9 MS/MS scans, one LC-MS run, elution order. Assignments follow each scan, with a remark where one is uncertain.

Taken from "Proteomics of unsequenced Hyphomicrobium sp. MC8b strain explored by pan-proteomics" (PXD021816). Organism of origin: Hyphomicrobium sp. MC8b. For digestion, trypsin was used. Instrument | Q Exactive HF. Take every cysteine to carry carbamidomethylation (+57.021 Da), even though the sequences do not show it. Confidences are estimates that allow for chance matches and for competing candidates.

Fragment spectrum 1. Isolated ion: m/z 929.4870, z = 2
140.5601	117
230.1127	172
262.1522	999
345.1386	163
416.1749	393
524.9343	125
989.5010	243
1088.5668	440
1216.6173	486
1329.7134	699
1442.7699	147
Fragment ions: no assignments
First choice: no reliable match

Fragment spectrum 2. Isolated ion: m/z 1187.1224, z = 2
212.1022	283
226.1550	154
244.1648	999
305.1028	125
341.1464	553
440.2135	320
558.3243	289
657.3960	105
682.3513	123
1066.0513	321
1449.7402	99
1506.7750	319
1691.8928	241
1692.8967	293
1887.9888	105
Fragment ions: 212.1022 is internal PN; 226.1550 is y_2-H2O; 244.1648 is y_2; 341.1464 is internal EPN; 440.2135 is internal PNEV; 558.3243 is y_6; 657.3960 is y_7; 1066.0513 is y_21^2; 1449.7402 is y_14; 1506.7750 is y_15; 1691.8928 is y_17; 1692.8967 is y_17 13C
First choice: LEPNEVGKGNE[Methyl]FSTSIVGGSIPK - outside chance

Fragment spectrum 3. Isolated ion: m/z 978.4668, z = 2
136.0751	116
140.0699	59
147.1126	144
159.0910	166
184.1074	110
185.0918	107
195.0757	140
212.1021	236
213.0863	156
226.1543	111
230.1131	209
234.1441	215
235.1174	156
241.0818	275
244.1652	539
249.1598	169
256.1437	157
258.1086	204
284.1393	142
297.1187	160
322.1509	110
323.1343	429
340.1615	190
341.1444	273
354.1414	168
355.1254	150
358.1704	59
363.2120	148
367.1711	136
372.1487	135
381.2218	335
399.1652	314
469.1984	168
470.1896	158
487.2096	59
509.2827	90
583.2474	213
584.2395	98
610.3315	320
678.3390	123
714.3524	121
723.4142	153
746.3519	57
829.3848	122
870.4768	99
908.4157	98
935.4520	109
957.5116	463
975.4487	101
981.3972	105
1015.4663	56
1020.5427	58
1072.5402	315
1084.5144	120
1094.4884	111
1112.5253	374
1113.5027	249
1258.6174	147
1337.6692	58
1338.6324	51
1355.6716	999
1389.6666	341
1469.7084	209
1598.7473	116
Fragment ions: no assignments
First choice: none found

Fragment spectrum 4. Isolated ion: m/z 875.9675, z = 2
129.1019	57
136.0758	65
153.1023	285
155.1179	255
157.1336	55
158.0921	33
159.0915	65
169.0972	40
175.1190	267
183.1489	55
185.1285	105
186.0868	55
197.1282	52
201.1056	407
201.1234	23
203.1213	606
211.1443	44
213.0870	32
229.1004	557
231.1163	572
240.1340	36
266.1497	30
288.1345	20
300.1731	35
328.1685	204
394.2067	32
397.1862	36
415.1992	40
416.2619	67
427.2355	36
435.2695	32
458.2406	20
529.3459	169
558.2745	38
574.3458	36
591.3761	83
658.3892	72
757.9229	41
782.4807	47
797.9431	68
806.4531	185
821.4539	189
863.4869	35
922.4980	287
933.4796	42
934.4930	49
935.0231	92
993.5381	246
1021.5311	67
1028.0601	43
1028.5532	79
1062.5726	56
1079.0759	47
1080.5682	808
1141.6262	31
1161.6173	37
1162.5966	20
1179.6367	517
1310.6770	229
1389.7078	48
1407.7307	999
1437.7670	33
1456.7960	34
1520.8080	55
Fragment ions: no assignments
First choice: not identified

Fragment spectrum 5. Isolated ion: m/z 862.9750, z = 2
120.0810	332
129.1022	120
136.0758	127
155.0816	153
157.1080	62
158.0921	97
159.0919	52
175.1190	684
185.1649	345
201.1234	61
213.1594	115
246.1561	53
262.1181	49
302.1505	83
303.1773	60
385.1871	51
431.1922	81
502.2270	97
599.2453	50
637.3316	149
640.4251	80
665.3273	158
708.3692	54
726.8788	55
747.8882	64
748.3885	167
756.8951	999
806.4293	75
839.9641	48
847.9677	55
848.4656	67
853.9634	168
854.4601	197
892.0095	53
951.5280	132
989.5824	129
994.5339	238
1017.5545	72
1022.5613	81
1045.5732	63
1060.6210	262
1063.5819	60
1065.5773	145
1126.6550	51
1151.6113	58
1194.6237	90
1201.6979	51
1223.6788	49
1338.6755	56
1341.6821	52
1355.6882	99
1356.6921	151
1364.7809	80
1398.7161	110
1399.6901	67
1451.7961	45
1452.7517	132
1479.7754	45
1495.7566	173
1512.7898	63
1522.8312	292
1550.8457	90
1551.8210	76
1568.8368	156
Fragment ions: 120.0810 is imm(F); 136.0758 is imm(Y); 155.0816 is internal PG; 157.1080 is y_1-H2O; 158.0921 is y_1-NH3; 175.1190 is y_1; 185.1649 is a_2; 213.1594 is b_2; 246.1561 is y_2; 302.1505 is internal PGF; 637.3316 is a_6; 665.3273 is b_6; 708.3692 is y_13^2; 747.8882 is y_14-H2O^2; 748.3885 is y_14-NH3^2; 756.8951 is y_14^2; 806.4293 is y_15^2; 853.9634 is precursor-H2O^2; 854.4601 is precursor-NH3^2; 989.5824 is y_9; 1045.5732 is b_10; 1060.6210 is y_10; 1194.6237 is y_11-NH3; 1341.6821 is y_12-NH3; 1398.7161 is y_13-NH3; 1451.7961 is a_14; 1479.7754 is b_14; 1495.7566 is y_14-NH3; 1512.7898 is y_14
First choice: LVPGFEAPVLLAYSAR with a sodium ion in place of a proton (+21.982 Da); the site is not settled - probable

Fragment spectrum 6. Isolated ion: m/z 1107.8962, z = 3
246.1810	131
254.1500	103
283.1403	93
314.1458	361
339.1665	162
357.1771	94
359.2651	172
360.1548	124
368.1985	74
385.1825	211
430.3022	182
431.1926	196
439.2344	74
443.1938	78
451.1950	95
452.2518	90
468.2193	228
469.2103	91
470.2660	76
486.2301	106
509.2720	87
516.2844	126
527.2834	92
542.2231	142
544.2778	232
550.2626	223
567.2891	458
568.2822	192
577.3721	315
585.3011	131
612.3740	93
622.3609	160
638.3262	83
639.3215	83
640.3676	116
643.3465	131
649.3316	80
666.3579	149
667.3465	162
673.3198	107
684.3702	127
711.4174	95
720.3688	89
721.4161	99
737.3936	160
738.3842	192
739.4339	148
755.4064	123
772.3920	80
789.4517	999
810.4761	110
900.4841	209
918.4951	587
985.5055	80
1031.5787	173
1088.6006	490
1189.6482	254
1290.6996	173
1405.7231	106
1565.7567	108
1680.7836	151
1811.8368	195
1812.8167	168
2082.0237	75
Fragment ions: 246.1810 is y_2; 314.1458 is b_3; 359.2651 is y_3; 360.1548 is internal PDF; 385.1825 is b_4; 430.3022 is y_4; 431.1926 is internal PDFA; 468.2193 is b_5-H2O; 469.2103 is b_5-NH3; 486.2301 is b_5; 544.2778 is internal PDFAL; 567.2891 is b_6-H2O; 577.3721 is y_5; 585.3011 is b_6; 643.3465 is internal PDFALV; 666.3579 is b_7-H2O; 667.3465 is b_7-NH3; 684.3702 is b_7; 737.3936 is b_8-H2O; 738.3842 is b_8-NH3; 755.4064 is b_8; 789.4517 is y_7; 900.4841 is y_8-H2O; 918.4951 is y_8; 1031.5787 is y_9; 1088.6006 is y_10; 1189.6482 is y_11; 1290.6996 is y_12; 1405.7231 is y_13; 1565.7567 is y_14; 1680.7836 is y_15; 1811.8368 is y_16
First choice: NAQATVVAP[Oxidation]TGTIGLVMDCDTTGIEPDFALVK as its M+1 isotope - favoured; else NAQATVVAPTGTIGLVM[Oxidation]DCDTTGIEPDFALVK as its M+1 isotope - outside chance
Same sequence; the site is what is uncertain.

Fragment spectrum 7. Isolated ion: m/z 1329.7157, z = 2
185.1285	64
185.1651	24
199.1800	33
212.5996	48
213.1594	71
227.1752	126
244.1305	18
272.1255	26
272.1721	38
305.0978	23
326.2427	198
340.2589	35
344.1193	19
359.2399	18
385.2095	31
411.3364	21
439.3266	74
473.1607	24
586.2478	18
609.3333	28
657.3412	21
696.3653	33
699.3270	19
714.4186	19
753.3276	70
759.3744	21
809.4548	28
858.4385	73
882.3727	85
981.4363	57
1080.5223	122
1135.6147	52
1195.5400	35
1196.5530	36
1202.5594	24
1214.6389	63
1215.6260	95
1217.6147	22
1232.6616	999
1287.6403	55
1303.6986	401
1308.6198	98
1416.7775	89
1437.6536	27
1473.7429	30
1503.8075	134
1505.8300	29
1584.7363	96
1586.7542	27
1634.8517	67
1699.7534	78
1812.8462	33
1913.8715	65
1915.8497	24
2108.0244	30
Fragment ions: no assignments
First choice: unassigned

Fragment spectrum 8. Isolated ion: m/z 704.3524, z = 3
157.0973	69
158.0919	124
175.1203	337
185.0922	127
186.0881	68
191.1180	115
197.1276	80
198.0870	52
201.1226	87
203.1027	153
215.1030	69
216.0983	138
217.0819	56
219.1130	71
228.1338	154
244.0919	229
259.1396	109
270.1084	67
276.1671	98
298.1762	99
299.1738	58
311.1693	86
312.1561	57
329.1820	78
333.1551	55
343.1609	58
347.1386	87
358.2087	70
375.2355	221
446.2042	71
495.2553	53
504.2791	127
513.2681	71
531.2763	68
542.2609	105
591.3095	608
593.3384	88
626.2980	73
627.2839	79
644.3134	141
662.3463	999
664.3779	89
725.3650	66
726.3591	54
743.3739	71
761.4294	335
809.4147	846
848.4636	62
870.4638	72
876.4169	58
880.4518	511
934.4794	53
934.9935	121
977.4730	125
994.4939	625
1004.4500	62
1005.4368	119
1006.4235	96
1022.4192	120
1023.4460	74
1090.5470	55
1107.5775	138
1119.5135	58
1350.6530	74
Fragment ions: 158.0919 is y_1-NH3; 175.1203 is y_1; 185.0922 is internal TT-H2O; 186.0881 is internal NA; 191.1180 is internal AF-CO; 198.0870 is b_2-H2O; 201.1226 is internal VT; 203.1027 is internal TT; 215.1030 is internal VD; 216.0983 is b_2; 217.0819 is internal SE; 219.1130 is internal AF; 228.1338 is internal LN; 244.0919 is internal DQ; 259.1396 is y_2-NH3; 276.1671 is y_2; 299.1738 is internal LNA; 311.1693 is b_3-H2O; 312.1561 is b_3-NH3; 329.1820 is b_3; 333.1551 is internal NAF; 343.1609 is internal VDQ; 358.2087 is y_3-NH3; 375.2355 is y_3; 504.2791 is y_4; 513.2681 is b_5-H2O; 531.2763 is b_5; 591.3095 is y_5; 644.3134 is b_6-H2O; 662.3463 is y_6; 725.3650 is y_13^2; 743.3739 is b_7-H2O; 809.4147 is y_7; 876.4169 is b_8; 880.4518 is y_8; 977.4730 is y_9-NH3; 994.4939 is y_9; 1090.5470 is y_10-NH3; 1107.5775 is y_10; 1350.6530 is y_12
First choice: NTITTMVDQLNAFASEVTR - favoured

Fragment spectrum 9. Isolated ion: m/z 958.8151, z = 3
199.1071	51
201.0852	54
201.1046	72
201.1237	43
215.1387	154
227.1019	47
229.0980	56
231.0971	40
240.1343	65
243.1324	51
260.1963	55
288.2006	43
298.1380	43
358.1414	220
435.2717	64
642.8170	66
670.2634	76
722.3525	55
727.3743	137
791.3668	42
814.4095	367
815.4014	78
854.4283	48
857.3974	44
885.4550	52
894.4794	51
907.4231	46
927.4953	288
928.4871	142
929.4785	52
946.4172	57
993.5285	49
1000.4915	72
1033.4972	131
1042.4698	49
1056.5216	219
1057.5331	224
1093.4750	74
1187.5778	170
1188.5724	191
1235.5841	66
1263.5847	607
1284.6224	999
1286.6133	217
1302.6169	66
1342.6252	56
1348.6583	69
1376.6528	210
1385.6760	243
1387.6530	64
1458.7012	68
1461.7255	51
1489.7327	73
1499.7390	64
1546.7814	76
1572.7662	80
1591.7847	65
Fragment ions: 199.1071 is internal TP; 201.1046 is internal PM-CO; 201.1237 is internal IS; 215.1387 is internal LT; 229.0980 is internal PM; 231.0971 is internal ET; 243.1324 is internal LE; 288.2006 is y_2; 358.1414 is internal PME; 435.2717 is y_3; 642.8170 is y_10^2; 727.3743 is y_5; 791.3668 is b_7; 814.4095 is y_6; 927.4953 is y_7; 1033.4972 is b_9; 1056.5216 is y_8; 1057.5331 is y_8 13C; 1187.5778 is y_9; 1188.5724 is y_9 13C; 1235.5841 is a_11; 1263.5847 is b_11; 1284.6224 is y_10; 1286.6133 is y_21-NH3^2; 1376.6528 is b_12; 1385.6760 is y_11; 1489.7327 is b_13; 1572.7662 is b_14-H2O
First choice: GIDDYARLETEILTPMEISYEFVR[Methyl] - favoured; else GIDDYARLETEILTPMEISYE[Methyl]FVR - outside chance
Same sequence; the site is what is uncertain.